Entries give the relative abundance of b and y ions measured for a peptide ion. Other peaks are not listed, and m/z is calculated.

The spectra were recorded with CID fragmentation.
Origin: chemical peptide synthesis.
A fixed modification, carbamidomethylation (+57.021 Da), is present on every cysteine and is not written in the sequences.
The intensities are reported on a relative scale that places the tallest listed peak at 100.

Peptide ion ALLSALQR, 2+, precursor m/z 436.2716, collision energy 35
175.119 6 y1
185.128 37 b2
298.213 29 b3
303.178 11 y2
344.211 63 y6(2+)
385.245 11 b4
400.753 4 y7(2+)
416.262 28 y3
456.282 13 b5
487.299 21 y4
569.366 10 b6
574.331 77 y5
687.415 100 y6
697.424 9 b7

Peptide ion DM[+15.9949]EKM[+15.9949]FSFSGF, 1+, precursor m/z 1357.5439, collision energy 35
392.112 2 b3
457.208 2 y4
520.207 7 b4
544.240 2 y5
667.243 15 b5
691.309 3 y6
814.311 29 b6
838.344 21 y7
901.343 20 b7
966.439 51 y8
1048.411 44 b8
1095.482 21 y9
1135.443 36 b9
1192.465 27 b10
1242.517 100 y10

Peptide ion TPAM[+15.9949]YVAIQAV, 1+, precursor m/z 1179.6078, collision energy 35
430.266 2 y4
580.244 6 b5
600.372 4 y6
679.312 15 b6
750.349 23 b7
763.435 2 y7
863.433 82 b8
910.470 5 y8
981.507 5 y9
991.492 73 b9
1062.529 100 b10
1078.560 1 y10

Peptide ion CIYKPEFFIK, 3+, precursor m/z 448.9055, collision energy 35
130.602 2 y2(2+)
147.113 5 y1
260.197 2 y2
274.122 13 b2
277.670 1 y4(2+)
390.718 22 y6(2+)
396.191 2 b6(2+)
407.265 5 y3
437.185 7 b3
454.766 6 y7(2+)
469.726 2 b7(2+)
536.297 100 y8(2+)
543.260 4 b8(2+)
554.334 8 y4
592.839 16 y9(2+)
599.802 6 b9(2+)
683.376 2 y5
780.429 51 y6
938.444 2 b7
1085.512 3 b8

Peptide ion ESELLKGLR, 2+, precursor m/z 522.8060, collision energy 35
175.119 8 y1
217.082 4 b2
288.203 2 y2
345.224 100 y3
346.124 24 b3
350.247 13 y6(2+)
350.697 2 b6(2+)
379.208 2 b7(2+)
414.769 25 y7(2+)
458.285 66 y8(2+)
459.209 30 b4
473.319 81 y4
572.293 9 b5
586.404 73 y5
699.488 34 y6
700.388 7 b6
757.409 3 b7
828.530 13 y7
870.493 5 b8